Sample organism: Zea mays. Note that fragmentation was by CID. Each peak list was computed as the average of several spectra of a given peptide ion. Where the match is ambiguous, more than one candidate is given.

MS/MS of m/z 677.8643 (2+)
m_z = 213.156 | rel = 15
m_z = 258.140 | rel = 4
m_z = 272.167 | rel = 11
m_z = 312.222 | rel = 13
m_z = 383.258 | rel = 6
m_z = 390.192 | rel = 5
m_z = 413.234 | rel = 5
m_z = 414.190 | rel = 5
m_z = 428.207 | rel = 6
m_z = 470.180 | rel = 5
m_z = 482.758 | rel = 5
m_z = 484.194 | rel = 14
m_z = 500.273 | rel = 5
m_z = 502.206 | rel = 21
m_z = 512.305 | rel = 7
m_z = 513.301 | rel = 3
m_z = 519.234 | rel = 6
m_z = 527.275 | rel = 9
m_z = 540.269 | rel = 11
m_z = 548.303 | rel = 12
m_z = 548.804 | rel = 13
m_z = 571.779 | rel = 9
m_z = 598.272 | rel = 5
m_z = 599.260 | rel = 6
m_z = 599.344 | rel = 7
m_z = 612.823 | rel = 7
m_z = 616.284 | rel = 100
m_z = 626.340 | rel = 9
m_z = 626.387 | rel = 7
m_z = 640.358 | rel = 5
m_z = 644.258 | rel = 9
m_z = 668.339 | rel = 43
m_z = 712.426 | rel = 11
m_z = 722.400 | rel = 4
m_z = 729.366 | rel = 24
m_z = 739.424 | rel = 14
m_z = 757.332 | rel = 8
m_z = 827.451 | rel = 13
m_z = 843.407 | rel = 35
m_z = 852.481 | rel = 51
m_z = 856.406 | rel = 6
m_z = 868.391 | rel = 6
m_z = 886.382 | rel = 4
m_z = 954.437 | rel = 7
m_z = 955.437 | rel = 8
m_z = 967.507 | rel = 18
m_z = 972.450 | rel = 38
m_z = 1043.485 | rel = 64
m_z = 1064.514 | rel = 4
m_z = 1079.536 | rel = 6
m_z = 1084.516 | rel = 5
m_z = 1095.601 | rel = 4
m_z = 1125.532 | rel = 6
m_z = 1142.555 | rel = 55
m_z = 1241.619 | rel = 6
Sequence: IVVAENLPEDQK
Match probability: 0.99
Modified residues: none
Elemental formula: C59H99N15O21
Theoretical neutral mass: 1353.7140 Da
Intensity explained: 62%
Order not shown by the fragments: D10-K12
Fragment assignments:
mz,ion
616.284,y5
1043.485,y9
1142.555,y10
972.450,y8
843.407,y7
729.366,y6
502.206,y4-NH3
213.156,b2
739.424,b7
312.222,b3
626.340,b6
571.779,y10++
955.437,y8-H2O 13C
954.437,y8-H2O
512.305,b5
428.207,int AENL
599.260,y5-NH3
383.258,b4
519.234,y4
1241.619,y11
1125.532,y10-NH3
390.192,y3
598.272,y5-H2O
414.190,int VAEN
470.180,int PEDQ
722.400,b7-NH3
258.140,y2-NH3
513.301,b5 13C